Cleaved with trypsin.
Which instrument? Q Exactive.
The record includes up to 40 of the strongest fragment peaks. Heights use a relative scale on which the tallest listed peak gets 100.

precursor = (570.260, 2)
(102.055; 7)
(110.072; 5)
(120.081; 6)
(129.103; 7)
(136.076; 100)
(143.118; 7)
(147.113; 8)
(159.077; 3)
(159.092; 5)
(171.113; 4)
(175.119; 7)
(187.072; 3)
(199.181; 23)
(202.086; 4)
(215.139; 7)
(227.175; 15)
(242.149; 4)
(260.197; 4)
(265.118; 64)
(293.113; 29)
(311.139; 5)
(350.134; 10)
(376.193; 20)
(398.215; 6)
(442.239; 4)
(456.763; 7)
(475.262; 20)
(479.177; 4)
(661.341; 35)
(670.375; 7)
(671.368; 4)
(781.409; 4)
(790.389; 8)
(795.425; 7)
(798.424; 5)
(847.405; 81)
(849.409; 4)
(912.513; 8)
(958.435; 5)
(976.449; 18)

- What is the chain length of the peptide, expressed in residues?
  Residues: 9.

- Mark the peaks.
    175.119 y1 +R
  376.193 y3 +SN
  475.262 y4 +V
  661.341 y5 +W
  790.389 y6 +E
  847.405 y7 +G
  976.449 y8 +E
  293.113 b2 +YE
  350.134 b3 +G
  479.177 b4 +E
  958.435 y8-H2O
  265.118 a2
  159.077 EG-CO internal
  187.072 EG internal
  102.055 E immonium
  136.076 Y immonium
  159.092 W immonium

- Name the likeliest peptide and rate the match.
  * YEGEWVSNR	confident, 99%

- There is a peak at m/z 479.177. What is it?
  m/z 479.177 is assigned as b4, that is, the first 4 residues (YEGE), charge 1+.

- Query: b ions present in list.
  b2, b3 and b4.